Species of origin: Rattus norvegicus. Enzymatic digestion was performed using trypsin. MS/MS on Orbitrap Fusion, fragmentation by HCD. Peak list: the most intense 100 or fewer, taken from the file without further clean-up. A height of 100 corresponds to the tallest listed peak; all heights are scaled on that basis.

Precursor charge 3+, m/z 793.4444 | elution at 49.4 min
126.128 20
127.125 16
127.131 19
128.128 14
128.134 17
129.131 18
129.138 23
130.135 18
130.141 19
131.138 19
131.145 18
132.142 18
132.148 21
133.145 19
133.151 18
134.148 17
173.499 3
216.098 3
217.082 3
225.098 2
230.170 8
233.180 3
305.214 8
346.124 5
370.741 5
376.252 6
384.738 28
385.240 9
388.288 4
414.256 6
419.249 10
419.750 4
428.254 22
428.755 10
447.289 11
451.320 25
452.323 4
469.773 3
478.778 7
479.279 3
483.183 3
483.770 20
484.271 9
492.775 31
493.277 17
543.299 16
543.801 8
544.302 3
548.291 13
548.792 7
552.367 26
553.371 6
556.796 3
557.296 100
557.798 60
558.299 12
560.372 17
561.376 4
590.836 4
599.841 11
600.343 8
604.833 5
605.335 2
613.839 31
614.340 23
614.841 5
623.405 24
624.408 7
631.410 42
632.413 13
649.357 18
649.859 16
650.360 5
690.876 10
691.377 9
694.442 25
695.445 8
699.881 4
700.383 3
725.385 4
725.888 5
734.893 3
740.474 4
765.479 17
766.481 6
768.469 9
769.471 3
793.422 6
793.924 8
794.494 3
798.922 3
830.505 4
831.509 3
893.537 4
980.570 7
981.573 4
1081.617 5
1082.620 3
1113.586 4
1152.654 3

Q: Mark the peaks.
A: 451.32: y1 +K(+304.21), 552.37: y2 +T, 623.41: y3 +A, 694.44: y4 +A, 765.48: y5 +A, 893.54: y6 +Q, 980.57: y7 +S, 1081.62: y8 +T, 1152.65: y9 +A, 376.25: b1 +(+304.21)-A, 447.29: b2 +A, 560.37: b3 +L, 631.41: b4 +A, 768.47: b5 +H, 384.74: b5 2+, 428.25: b6 2+ +S, 492.78: b7 2+ +E, 1113.59: b8 +E, 557.30: b8 2+, 613.84: b9 2+ +I, 649.36: b10 2+ +A, 699.88: b11 2+ +T, 419.25: b6-H2O 2+, 483.77: b7-H2O 2+, 548.29: b8-H2O 2+, 604.83: b9-H2O 2+, 690.88: b11-H2O 2+, 740.47: a5, 216.10: int(SQ), 217.08: int(SE), 225.10: int(HS), 346.12: int(SEE), 483.18: int(HSEE), 305.21: intact tag, 126.13: reporter, 127.13: reporter, 127.13: reporter, 128.13: reporter, 128.13: reporter, 129.13: reporter, 129.14: reporter, 130.14: reporter, 130.14: reporter, 131.14: reporter, 131.15: reporter, 132.14: reporter, 132.15: reporter, 133.15: reporter, 133.15: reporter, 134.15: reporter, 385.24: b5 2+ iso1, 419.75: b6-H2O 2+ iso1, 428.76: b6 2+ iso1, 452.32: y1 iso1, 484.27: b7-H2O 2+ iso1, 493.28: b7 2+ iso1, 548.79: b8-H2O 2+ iso1, 553.37: y2 iso1, 557.80: b8 2+ iso1, 558.30: b8 2+ iso2, 561.38: b3 iso1, 605.34: b9-H2O 2+ iso1, 614.34: b9 2+ iso1, 614.84: b9 2+ iso2, 624.41: y3 iso1, 632.41: b4 iso1, 649.86: b10 2+ iso1, 650.36: b10 2+ iso2, 691.38: b11-H2O 2+ iso1, 695.45: y4 iso1, 700.38: b11 2+ iso1, 766.48: y5 iso1, 769.47: b5 iso1, 981.57: y7 iso1, 1082.62: y8 iso1

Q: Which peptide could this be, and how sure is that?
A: (+304.21)-AALAHSEEIATSQAAATK(+304.21), confident, 99%

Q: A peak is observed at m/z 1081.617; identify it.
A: m/z 1081.617, ion y8, the last 8 residues (TSQAAATK), charge 1+.

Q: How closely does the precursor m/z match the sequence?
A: Compared with the calculated m/z (793.4439), the error amounts to +0.6 ppm.

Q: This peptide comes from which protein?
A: Plectin (Plec, P30427), residues 2747 to 2764 (other genes whose proteins hold it: 1).